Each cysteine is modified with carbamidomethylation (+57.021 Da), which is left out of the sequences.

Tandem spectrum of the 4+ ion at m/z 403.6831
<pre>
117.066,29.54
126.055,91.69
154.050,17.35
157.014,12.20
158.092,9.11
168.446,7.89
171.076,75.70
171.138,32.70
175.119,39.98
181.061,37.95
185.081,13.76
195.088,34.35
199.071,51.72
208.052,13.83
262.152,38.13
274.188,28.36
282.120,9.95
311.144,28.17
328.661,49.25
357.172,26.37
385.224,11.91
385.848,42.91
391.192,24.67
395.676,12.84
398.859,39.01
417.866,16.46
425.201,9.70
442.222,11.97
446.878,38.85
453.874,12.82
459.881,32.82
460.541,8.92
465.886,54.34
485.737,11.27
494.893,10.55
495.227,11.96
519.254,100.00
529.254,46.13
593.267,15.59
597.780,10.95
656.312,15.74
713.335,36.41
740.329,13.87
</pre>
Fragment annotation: 175.119 is y1 | 262.152 is y2 | 391.192 is y3 | 519.254 is y4 | 656.312 is y5 | 328.661 is y5++ | 713.335 is y6 | 357.172 is y6++ | 442.222 is y8++ | 485.737 is y9++ | 529.254 is y10++ | 597.780 is y11++ | 398.859 is y11+++ | 417.866 is y12+++ | 446.878 is y13+++ | 465.886 is y14+++ | 494.893 is y15+++ | 158.092 is y1-NH3 | 199.071 is b2-H2O | 195.088 is int GH | 282.120 is int SGH | 495.227 is y15+++ isotope
Likeliest peptide: ESGSGHSSGLGHQESR, probability 99%
PTMs: none
Share of listed intensity explained: 56%
Bond coverage: 14 of 15
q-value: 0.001
Protein: Hornerin (HRNR, Q86YZ3)
Taxon: Homo sapiens
Precursor neutral mass: 1610.703 Da
Order not fixed by the main ion series: G9-L10

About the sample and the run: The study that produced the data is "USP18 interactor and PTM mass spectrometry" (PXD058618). Origin (species): Homo sapiens. The study asks which features make USP18 specific for deconjugating ISG15, by comparison with its inactive paralog USP41. For mass spectrometry, USP18 was expressed in HEK293T cells, pulled down by FLAG immunoprecipitation (with FLAG-tagged ISG15), and the USP18 gel band was analysed for interactors and post-translational modifications against a control pulldown. Sample conditions: strain: HEK293T; material: cells (immunoprecipitate gel band); extract: anti-FLAG immunoprecipitation. Protein digestion was performed with trypsin. The instrument in this experiment was Q Exactive HF; ions were fragmented by HCD.